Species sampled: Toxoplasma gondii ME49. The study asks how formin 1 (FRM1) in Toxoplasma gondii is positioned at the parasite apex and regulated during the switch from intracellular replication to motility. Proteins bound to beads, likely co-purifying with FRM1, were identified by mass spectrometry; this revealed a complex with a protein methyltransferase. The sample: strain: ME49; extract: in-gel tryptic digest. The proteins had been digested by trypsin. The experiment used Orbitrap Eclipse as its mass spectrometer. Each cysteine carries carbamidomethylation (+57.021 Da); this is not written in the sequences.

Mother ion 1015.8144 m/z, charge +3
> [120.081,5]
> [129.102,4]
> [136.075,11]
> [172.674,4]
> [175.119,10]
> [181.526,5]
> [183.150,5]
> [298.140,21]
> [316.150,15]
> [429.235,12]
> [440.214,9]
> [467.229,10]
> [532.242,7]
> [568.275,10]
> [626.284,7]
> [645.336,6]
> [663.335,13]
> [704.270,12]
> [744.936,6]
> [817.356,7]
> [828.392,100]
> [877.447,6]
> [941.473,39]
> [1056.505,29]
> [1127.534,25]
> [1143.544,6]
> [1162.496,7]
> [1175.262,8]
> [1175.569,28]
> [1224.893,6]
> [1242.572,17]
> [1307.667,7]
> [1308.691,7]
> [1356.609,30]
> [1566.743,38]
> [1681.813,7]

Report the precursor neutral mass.
By the relation M = (m/z − 1.00728) × 3, M is 3044.421 Da.

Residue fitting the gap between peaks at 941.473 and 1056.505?
Between the peaks lies a gap of 115.032, matching aspartate (D), for which the residue mass is 115.027.

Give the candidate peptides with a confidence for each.
DSIIYALGVGCSQDPLNDADLPYTYER, 99%

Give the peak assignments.
immonium Y 136.075; y(1) 175.119; b(3)-H2O 298.140; b(3) 316.150; b(4) 429.235; internal-DPLN 440.214; y(3) 467.229; y(4) 568.275; internal-PLNDAD 626.284; b(6) 663.335; y(6) 828.392; y(7) 941.473; y(8) 1056.505; y(9) 1127.534; y(10) 1242.572; y(11) 1356.609; y(13) 1566.743